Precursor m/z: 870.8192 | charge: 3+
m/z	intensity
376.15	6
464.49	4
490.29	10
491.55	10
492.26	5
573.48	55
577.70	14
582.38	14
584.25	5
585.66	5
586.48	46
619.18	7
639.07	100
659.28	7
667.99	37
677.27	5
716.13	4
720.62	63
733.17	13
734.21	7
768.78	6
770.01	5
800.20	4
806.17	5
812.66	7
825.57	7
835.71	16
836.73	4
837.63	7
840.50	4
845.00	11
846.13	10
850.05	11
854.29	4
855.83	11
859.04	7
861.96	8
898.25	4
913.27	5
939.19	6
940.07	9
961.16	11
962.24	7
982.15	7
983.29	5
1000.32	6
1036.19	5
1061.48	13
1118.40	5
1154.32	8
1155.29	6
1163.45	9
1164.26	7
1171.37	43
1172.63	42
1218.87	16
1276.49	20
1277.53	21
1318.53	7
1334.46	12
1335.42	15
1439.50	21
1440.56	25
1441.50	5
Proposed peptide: [+229.1629]-QLLSELSYIYPIDLNENK[+229.1629] (near certain, 99%)
Explained intensity: 55% | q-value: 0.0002
Marked peaks:
376.15	6	y1
464.49	4	unassigned
490.29	10	y2
491.55	10	unassigned
492.26	5	unassigned
573.48	55	unassigned
577.70	14	unassigned
582.38	14	b8 2+
584.25	5	b3
585.66	5	unassigned
586.48	46	y8 2+
619.18	7	y3
639.07	100	b9 2+
659.28	7	unassigned
667.99	37	y9 2+
677.27	5	unassigned
716.13	4	unassigned
720.62	63	b10 2+
733.17	13	y4
734.21	7	y4 M+1
768.78	6	b11 2+
770.01	5	unassigned
800.20	4	b5
806.17	5	unassigned
812.66	7	unassigned
825.57	7	unassigned
835.71	16	unassigned
836.73	4	unassigned
837.63	7	unassigned
840.50	4	unassigned
845.00	11	unassigned
846.13	10	unassigned
850.05	11	unassigned
854.29	4	unassigned
855.83	11	unassigned
859.04	7	unassigned
861.96	8	unassigned
898.25	4	unassigned
913.27	5	b6
939.19	6	unassigned
940.07	9	unassigned
961.16	11	y6
962.24	7	y6 M+1
982.15	7	unassigned
983.29	5	unassigned
1000.32	6	b7
1036.19	5	unassigned
1061.48	13	y16-H2O 2+ or b16 2+
1118.40	5	unassigned
1154.32	8	y8-NH3
1155.29	6	y8-NH3 M+1
1163.45	9	b8
1164.26	7	b8 M+1
1171.37	43	y8
1172.63	42	unassigned
1218.87	16	unassigned
1276.49	20	b9
1277.53	21	unassigned
1318.53	7	unassigned
1334.46	12	y9
1335.42	15	unassigned
1439.50	21	b10
1440.56	25	unassigned
1441.50	5	unassigned

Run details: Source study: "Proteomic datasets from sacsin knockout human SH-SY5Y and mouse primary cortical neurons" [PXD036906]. The sample is from Mus musculus. Proteins were digested with trypsin. Which fragmentation method? CID. Fragment masses are of low resolution, good to about 0.5 m/z.